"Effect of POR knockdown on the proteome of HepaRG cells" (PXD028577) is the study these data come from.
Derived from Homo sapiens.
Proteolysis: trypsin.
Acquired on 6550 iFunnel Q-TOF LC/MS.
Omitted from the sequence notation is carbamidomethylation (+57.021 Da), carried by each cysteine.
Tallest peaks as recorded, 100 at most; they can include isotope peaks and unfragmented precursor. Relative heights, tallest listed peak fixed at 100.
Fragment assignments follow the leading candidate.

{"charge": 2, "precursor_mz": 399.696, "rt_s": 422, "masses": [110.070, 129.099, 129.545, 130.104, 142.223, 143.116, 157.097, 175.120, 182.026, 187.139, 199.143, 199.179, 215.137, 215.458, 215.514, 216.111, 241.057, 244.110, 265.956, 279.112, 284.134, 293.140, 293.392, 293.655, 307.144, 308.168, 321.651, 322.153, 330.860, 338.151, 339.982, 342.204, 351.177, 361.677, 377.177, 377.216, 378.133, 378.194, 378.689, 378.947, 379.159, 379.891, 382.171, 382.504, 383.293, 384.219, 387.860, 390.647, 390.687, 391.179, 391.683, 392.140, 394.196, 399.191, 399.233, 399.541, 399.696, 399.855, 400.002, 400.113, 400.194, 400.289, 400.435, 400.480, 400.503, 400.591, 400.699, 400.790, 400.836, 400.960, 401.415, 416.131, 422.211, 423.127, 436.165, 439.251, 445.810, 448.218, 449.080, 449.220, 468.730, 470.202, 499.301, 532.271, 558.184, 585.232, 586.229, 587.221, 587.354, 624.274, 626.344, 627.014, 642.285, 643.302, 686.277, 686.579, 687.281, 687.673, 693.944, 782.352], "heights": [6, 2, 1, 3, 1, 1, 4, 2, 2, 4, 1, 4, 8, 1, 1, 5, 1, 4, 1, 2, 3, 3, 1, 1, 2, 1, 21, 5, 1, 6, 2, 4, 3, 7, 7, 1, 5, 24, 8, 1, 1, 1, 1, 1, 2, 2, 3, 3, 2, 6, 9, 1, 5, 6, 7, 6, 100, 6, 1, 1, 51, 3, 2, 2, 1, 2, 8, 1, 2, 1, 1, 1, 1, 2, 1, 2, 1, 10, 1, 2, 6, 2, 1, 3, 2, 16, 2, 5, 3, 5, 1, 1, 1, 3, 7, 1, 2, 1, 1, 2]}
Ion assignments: 110.070 H immonium, 157.097 b1, 175.120 y1, 284.134 y5-18^2, 293.140 y5^2, 321.651 y6^2, 322.153 y6^2 13C, 351.177 b3, 377.177 y3, 390.687 precursor-18^2, 391.179 precursor-17^2, 399.696 precursor^2, 422.211 b4, 448.218 y4, 449.220 y4 13C, 624.274 b6, 642.285 y6
Rank 1: (+43.01)-LGHASDR
Est. probability: 0.80
Next best: something else, probability 0.20